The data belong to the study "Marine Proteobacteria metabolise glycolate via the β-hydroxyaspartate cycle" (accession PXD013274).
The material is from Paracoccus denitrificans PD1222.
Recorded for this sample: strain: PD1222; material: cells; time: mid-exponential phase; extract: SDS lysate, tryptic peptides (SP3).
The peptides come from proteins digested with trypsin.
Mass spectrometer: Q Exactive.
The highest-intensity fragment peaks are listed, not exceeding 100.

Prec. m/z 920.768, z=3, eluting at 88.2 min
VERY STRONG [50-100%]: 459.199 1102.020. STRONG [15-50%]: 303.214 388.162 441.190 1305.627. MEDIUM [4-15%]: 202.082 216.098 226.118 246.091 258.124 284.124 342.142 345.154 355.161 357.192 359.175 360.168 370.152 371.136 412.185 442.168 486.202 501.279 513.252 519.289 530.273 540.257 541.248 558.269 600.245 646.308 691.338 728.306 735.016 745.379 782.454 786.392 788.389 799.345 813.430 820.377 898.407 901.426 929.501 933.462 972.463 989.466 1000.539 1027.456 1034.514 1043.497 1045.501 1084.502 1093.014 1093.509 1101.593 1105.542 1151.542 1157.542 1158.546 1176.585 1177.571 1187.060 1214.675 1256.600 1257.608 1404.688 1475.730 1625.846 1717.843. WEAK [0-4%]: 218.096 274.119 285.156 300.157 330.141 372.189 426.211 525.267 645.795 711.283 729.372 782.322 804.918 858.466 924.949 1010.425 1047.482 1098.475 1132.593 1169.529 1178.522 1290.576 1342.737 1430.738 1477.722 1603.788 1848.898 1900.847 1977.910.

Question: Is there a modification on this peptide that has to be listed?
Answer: No reportable modification.

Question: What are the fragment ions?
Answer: 303.214: y(2), 519.289: y(4), 691.338: y(6), 820.377: y(7), 933.462: y(8), 1034.514: y(9), 1105.542: y(10), 1176.585: y(11), 1305.627: y(12), 1404.688: y(13), 1475.730: y(14), 1603.788: y(15), 1717.843: y(16), 1848.898: y(17), 924.949: y(17)^2+, 1977.910: y(18), 989.466: y(18)^2+, 1102.020: y(20)^2+, 1151.542: y(21)^2+, 1187.060: y(22)^2+, 202.082: b(2), 388.162: b(3), 459.199: b(4), 558.269: b(5), 501.279: y(4)-18, 729.372: y(14)-18^2+, 1093.014: y(20)-18^2+, 1093.509: y(20)-17^2+, 370.152: b(3)-18, 371.136: b(3)-17, 441.190: b(4)-18, 442.168: b(4)-17, 540.257: b(5)-18, 541.248: b(5)-17, 360.168: a(3), 530.273: a(5), 218.096: int(MN-28), 226.118: int(PQ), 246.091: int(MN), 258.124: int(WA), 274.119: int(SW), 300.157: int(AVE), 345.154: int(SWA), 355.161: int(PQE), 357.192: int(WAV), 486.202: int(PQEM), 600.245: int(PQEMN), 728.306: int(PQEMNQ)

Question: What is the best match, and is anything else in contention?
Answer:
- NSWAVPQEMNQAVEAATLEGDTDKR (almost certain)

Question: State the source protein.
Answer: Extracellular solute-binding protein, family 5 (Pden_1248, A1B1F9), residues 460 to 484.

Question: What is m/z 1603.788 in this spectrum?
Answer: m/z: 1603.788 | Ion: y(15) | Description: the last 15 residues (QAVEAATLEGDTDKR), charge 1+